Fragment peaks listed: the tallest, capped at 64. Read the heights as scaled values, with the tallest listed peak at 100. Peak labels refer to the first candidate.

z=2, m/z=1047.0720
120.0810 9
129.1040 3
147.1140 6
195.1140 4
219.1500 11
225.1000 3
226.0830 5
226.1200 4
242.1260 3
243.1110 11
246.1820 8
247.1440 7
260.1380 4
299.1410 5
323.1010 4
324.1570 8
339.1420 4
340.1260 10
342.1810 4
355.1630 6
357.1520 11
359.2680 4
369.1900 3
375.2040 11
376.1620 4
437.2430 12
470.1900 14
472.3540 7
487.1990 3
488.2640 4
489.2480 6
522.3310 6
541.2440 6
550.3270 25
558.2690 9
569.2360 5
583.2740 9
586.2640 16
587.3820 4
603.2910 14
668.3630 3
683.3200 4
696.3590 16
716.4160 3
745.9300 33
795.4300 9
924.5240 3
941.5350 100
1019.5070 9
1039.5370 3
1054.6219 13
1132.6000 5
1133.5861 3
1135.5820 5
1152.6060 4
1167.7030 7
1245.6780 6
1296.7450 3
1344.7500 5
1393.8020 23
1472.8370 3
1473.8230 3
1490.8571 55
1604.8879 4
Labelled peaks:
m/z 147.1140: y1
m/z 246.1820: y2
m/z 359.2680: y3
m/z 472.3540: y4
m/z 587.3820: y5
m/z 716.4160: y6
m/z 941.5350: y8
m/z 1054.6219: y9
m/z 1167.7030: y10
m/z 1296.7450: y11
m/z 1393.8020: y12
m/z 1490.8571: y13
m/z 745.9300: y13^2
m/z 1604.8879: y14
m/z 247.1440: b2
m/z 375.2040: b3
m/z 489.2480: b4
m/z 603.2910: b5
m/z 1039.5370: b9
m/z 1152.6060: b10
m/z 129.1040: y1-18
m/z 1472.8370: y13-18
m/z 1473.8230: y13-17
m/z 586.2640: b5-17
m/z 683.3200: b6-17
m/z 1135.5820: b10-17
m/z 219.1500: a2
m/z 195.1140: int(PP)
m/z 226.1200: int(PQ)
m/z 243.1110: int(QN)
m/z 324.1570: int(PPE)
m/z 342.1810: int(VQN)
m/z 355.1630: int(PQE)
m/z 357.1520: int(QNN)
m/z 437.2430: int(PPEL)
m/z 470.1900: int(PQED)
m/z 550.3270: int(PPELI)
m/z 583.2740: int(PQEDL)
m/z 696.3590: int(PQEDLI)
m/z 120.0810: imm. F
Rank 1: FVQNNPPELIPQEDLIVK
Confidence in the match: 0.99
Next best: nothing close
Formula: C96H153N23O29; Calculated monoisotopic mass: 2092.1205 Da; Precursor mass error: +4.3 ppm; Matched intensity: 80%; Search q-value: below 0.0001; Neutral mass: 2092.129 Da

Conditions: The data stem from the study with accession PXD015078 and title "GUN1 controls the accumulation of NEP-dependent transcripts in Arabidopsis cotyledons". The sample was obtained from Arabidopsis thaliana. Conditions of this sample: strain: Col-0; genotype: wild type; material: seedlings (cotyledons); treatment: lincomycin; time: 6 days after sowing; extract: soluble protein fraction. Protein cleavage by trypsin. MS used: Q Exactive.